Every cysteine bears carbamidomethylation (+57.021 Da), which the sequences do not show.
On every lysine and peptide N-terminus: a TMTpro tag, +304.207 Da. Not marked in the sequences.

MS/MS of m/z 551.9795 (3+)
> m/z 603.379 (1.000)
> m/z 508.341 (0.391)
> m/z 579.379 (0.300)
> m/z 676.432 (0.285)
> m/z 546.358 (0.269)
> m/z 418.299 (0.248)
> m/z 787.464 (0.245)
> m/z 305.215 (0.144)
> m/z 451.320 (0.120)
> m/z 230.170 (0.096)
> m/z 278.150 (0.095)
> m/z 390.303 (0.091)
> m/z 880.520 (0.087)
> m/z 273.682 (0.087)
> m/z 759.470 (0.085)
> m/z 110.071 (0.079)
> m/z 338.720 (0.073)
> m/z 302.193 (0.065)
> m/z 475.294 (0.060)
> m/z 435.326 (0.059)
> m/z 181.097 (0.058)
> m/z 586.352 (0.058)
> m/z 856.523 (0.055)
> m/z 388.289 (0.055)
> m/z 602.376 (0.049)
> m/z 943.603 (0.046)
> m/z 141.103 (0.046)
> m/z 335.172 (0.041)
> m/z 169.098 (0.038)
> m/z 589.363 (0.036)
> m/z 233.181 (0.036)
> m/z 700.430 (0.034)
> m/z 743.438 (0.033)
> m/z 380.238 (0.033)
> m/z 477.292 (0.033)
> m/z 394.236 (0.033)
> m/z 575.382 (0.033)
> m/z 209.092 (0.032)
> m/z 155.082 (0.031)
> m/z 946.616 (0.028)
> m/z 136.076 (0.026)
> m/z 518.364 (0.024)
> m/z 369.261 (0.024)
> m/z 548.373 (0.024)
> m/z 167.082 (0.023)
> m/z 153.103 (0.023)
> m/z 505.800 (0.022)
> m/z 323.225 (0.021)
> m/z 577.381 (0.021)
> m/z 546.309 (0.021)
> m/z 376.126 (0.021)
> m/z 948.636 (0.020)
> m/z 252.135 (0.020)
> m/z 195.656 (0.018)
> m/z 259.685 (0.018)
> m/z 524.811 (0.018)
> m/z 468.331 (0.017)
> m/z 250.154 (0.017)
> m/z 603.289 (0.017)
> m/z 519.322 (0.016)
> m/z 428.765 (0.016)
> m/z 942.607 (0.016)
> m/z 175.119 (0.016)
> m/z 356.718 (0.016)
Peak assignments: 451.320 [y1 +K] | 508.341 [y2 +G] | 579.379 [y3 +A] | 676.432 [y4 +P] | 338.720 [y4++] | 418.299 [b1 +L] | 546.358 [b2 +Q] | 603.379 [b3 +G] | 700.430 [b4 +P] | 759.470 [y5-H3PO4] | 380.238 [y5-H3PO4++] | 856.523 [y6-H3PO4] | 428.765 [y6-H3PO4++] | 477.292 [y7-H3PO4++] | 505.800 [y8-H3PO4++] | 586.352 [b3-NH3] | 880.520 [b6-H3PO4] | 390.303 [a1] | 518.364 [a2] | 575.382 [a3] | 519.322 [p-H3PO4+++] | 546.309 [p-NH3+++] | 141.103 [int PA-CO] | 155.082 [int GP] | 169.098 [int PA] | 252.135 [int GPP] | 376.126 [int PPT(ph)] | 305.215 [whole tag]
Interpretation: LQGPPT(ph)PAGK
Chance of being right: 99%
Other possibilities: none
Chemical formula: C59[13C]14H123N14[15N]4O22P
Monoisotopic mass: 1652.9148 Da
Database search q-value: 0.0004
Protein match: Iroquois-class homeodomain protein IRX-5 (IRX5, P78411)
Position in protein: 232-241
Observed mass: 1652.917 Da

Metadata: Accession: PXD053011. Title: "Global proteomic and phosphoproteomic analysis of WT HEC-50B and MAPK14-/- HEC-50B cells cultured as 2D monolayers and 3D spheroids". The sample was prepared from Homo sapiens. Proteins were cut into peptides with trypsin. Data were collected with HCD fragmentation on Orbitrap Exploris 480.